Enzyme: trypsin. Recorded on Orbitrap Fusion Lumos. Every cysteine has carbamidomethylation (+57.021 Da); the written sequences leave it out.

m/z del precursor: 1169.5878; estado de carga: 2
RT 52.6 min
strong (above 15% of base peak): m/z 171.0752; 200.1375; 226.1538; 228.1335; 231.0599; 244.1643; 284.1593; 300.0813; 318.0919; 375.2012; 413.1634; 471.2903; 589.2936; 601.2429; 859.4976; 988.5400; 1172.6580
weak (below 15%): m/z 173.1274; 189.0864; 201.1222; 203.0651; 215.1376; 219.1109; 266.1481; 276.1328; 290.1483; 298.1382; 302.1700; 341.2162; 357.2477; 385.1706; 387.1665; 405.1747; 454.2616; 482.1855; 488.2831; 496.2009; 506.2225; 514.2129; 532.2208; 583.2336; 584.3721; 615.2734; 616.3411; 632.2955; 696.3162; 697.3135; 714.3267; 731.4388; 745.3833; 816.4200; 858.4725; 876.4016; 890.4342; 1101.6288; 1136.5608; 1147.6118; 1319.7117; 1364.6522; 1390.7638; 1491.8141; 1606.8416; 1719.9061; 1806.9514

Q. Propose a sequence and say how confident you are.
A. DDSLTSLN(deam)TAFAIEGAFINIPK
Assignment confidence: secure, 99%
Runners-up: none found

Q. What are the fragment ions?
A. 244.16 (y2), 300.08 (b3-H2O), 318.09 (b3), 284.16 (int SLT-H2O), 228.13 (int IN), 988.54 (y9), 226.15 (y2-H2O), 601.24 (b6-H2O), 413.16 (b4-H2O), 1172.66 (y11), 471.29 (y4), 231.06 (b2), 859.50 (y8), 375.20 (int FIN), 171.08 (int TS-H2O), 200.14 (int IN-CO), 173.13 (int SL-CO), 731.44 (y6), 341.22 (int INI), 1101.63 (y10), 1606.84 (y15), 532.22 (b5), 714.33 (b7-H2O), 584.37 (y5), 1390.76 (y13), 215.14 (int LT), 514.21 (b5-H2O), 201.12 (int SL), 405.17 (int EGAF), 1806.95 (y17), 203.07 (a2), 276.13 (int GAF), 488.28 (int FINI), 1491.81 (y14), 1719.91 (y16), 302.17 (int SLT), 454.26 (y4-NH3), 290.15 (int AFA), 189.09 (int TS), 219.11 (int AF), 357.25 (y3)

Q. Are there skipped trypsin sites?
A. The peptide contains none.